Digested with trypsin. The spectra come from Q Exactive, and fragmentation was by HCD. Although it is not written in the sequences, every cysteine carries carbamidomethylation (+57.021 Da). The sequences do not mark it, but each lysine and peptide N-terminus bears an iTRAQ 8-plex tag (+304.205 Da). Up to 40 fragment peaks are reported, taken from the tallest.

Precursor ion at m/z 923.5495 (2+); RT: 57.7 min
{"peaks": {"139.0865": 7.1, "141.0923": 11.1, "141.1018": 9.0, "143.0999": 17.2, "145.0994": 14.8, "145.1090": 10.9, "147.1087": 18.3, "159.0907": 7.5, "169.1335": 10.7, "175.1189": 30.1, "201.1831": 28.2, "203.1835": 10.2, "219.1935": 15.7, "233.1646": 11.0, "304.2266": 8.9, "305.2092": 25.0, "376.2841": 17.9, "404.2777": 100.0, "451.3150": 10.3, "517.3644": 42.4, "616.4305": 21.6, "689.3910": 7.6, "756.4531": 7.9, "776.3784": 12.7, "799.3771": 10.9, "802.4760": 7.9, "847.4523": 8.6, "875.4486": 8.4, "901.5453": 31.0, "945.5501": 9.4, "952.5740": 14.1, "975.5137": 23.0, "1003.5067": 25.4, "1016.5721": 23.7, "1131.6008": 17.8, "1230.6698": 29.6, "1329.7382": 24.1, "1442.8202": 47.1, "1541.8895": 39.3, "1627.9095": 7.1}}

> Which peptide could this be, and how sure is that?
VLVVDDVITAGTAIR - 0.99

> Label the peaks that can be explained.
175.1189 = y1; 376.2841 = a1; 404.2777 = b1; 517.3644 = b2; 616.4305 = b3; 689.3910 = y7; 802.4760 = y8; 901.5453 = y9; 945.5501 = b6; 1016.5721 = y10; 1131.6008 = y11; 1230.6698 = y12; 1329.7382 = y13; 1442.8202 = y14